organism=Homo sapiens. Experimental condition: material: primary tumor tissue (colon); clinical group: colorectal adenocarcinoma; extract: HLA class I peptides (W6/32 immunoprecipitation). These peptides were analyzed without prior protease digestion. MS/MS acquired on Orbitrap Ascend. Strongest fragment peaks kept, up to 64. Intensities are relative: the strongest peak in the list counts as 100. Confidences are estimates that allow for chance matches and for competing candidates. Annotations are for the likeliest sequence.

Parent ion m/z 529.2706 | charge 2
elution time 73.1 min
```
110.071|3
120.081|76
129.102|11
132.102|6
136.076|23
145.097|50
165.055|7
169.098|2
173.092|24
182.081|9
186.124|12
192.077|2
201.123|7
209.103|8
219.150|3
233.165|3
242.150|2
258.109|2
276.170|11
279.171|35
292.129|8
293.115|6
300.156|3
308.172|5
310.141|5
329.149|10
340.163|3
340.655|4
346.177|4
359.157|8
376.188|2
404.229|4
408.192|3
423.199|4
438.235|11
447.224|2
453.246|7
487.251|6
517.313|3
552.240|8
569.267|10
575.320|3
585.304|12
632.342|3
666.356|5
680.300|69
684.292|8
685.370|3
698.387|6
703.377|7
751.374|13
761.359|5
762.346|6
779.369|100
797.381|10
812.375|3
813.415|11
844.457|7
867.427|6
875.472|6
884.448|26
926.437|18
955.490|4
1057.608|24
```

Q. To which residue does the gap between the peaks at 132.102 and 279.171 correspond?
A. The gap amounts to 147.069; the matching residue is phenylalanine (F) at residue mass 147.068.

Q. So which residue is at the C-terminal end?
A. L/I (leucine or isoleucine).

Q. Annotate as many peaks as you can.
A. 110.071: immonium H | 120.081: immonium F | 132.102: y1 | 209.103: b2 | 258.109: int(EQ) | 279.171: y2 | 308.172: b3 | 340.655: b6++ | 423.199: b4 | 552.240: b5 | 680.300: b6 | 751.374: a7 | 761.359: b7-H2O | 762.346: b7-NH3 | 779.369: b7 | 926.437: b8

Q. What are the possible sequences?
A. AHVDEQVFL (confidence 0.99)
Looks chimeric with: TAADIFKQY/2 at m/z 528.77, with 173.092: b2 | 182.081: y1 | 310.141: y2 | 359.157: b4 | 438.235: y3 | 585.304: y4 | 698.387: y5 | 813.415: y6 | 884.448: y7 | 955.490: y8